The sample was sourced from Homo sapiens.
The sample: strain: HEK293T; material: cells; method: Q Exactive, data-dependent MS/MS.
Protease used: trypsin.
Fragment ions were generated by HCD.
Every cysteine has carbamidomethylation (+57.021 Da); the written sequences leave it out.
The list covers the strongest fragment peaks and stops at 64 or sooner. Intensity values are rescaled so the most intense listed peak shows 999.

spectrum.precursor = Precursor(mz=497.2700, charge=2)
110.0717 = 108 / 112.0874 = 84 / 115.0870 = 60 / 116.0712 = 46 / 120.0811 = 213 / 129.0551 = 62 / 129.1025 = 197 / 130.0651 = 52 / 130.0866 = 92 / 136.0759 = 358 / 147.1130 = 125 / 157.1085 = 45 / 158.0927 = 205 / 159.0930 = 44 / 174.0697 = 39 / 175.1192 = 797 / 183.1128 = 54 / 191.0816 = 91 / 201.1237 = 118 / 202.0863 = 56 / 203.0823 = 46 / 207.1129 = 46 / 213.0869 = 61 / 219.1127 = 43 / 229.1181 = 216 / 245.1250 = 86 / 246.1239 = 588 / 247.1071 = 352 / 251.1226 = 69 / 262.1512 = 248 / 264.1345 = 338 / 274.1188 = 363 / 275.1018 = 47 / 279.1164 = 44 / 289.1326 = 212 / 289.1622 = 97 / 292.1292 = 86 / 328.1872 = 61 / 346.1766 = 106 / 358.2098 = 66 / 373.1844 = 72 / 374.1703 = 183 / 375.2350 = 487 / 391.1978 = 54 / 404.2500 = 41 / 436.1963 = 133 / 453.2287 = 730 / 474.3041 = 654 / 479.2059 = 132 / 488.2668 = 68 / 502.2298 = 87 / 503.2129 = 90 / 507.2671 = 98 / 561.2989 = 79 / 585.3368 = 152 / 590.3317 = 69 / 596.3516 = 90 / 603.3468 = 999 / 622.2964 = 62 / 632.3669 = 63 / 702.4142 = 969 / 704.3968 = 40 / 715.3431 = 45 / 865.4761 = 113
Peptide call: QYVEVLSR
Chance of being right: 0.90
Mods: none | Calculated mass: 992.5291 Da | Mass error: -3.7 ppm | Explained intensity: 62% | Taxon: Homo sapiens | Order not fixed by the main ion series: none
Peak assignments: 112.0874 Imm-R-NH3, 136.0759 Imm-Y, 157.1085 y1-H2O, 158.0927 y1-NH3, 175.1192 y1, 183.1128 internal LS-H2O, 201.1237 internal LS, 229.1181 internal VE, 245.1250 y2-NH3, 262.1512 y2, 264.1345 a2, 274.1188 b2-H2O, 275.1018 b2-NH3, 292.1292 b2, 328.1872 internal VEV, 358.2098 y3-NH3, 373.1844 b3-H2O, 374.1703 b3-NH3, 375.2350 y3, 391.1978 b3, 474.3041 y4, 488.2668 p-H2O(2+), 502.2298 b4-H2O, 503.2129 b4-NH3, 585.3368 y5-H2O, 603.3468 y5, 702.4142 y6, 865.4761 y7